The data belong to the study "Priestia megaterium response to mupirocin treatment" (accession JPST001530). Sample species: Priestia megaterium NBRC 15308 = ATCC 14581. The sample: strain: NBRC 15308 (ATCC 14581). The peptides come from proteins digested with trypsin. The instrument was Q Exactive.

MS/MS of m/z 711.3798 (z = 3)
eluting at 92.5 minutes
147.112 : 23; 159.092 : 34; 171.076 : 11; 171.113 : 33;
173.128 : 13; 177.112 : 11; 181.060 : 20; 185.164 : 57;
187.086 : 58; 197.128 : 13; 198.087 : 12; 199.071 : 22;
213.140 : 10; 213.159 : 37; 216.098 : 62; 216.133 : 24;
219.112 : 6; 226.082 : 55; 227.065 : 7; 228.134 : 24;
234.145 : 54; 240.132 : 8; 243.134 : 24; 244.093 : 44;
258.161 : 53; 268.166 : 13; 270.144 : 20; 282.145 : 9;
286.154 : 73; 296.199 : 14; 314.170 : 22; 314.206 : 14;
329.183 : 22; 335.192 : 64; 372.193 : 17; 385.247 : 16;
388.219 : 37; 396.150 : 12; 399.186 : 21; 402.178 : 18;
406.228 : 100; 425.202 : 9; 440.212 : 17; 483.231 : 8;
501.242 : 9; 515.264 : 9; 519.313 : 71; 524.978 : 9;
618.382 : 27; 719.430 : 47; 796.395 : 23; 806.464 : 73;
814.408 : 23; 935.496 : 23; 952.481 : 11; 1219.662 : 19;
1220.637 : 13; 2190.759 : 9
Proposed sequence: VWSQIEAVGLNESTVIATSK - 0.99
Modifications: none; Elemental formula: C94H154N24O32; Precursor mass error: +0.7 ppm; Source protein: Mannose-6-phosphate isomerase family protein (BG04_3431, A0A0B6AD72); Species: Priestia megaterium; Neutral mass: 2131.118 Da; Order taken from the database: V1-W2, S3-Q4, I5-A7, V8-N11
Fragment annotation: 147.112 y1 | 234.145 y2 | 335.192 y3 | 406.228 y4 | 519.313 y5 | 618.382 y6 | 719.430 y7 | 806.464 y8 | 935.496 y9 | 286.154 b2 | 501.242 b4 | 814.408 b7 | 216.133 y2-H2O | 159.092 y3-H2O++ | 388.219 y4-H2O | 483.231 b4-H2O | 796.395 b7-H2O | 952.481 b9-H2O | 258.161 a2 | 171.113 internal AV | 185.164 internal VI-CO | 198.087 internal SQ-H2O | 213.159 internal VI | 216.098 internal SQ | 226.082 internal NE-H2O | 228.134 internal LN | 243.134 internal IE | 244.093 internal NE | 296.199 internal TVI-H2O | 314.170 internal IEA | 314.206 internal TVI | 329.183 internal SQI | 385.247 internal TVIA | 402.178 internal WSQ | 515.264 internal WSQI